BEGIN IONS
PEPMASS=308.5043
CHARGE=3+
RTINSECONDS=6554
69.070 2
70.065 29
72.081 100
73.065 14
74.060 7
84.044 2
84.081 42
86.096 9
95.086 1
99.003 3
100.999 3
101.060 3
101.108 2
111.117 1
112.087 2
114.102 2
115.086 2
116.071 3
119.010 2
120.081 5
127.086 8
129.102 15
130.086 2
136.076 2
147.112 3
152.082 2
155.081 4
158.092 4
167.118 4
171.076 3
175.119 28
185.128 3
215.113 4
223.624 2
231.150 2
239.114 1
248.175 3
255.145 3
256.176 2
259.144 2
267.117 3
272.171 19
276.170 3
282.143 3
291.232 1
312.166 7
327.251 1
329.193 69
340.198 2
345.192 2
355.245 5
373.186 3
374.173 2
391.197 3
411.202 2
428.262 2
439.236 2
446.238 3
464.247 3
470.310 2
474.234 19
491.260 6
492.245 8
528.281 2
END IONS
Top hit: KFYPSPGK
Chance of being right: 80%
Could also be: other, probability 20%
Neutral mass: 922.491 Da
Labelled peaks: 70.065 [immonium P], 74.060 [y1 2+], 84.081 [immonium K-NH3], 101.108 [a1], 120.081 [immonium F], 129.102 [y1-H2O], 130.086 [y1-NH3], 136.076 [immonium Y], 147.112 [y1], 248.175 [a2], 259.144 [b2-NH3], 276.170 [b2], 312.166 [b5 2+], 439.236 [b3]

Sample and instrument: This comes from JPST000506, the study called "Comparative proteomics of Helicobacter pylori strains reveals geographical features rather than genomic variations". Conditions of this sample: organism: Helicobacter pylori. Digested with trypsin.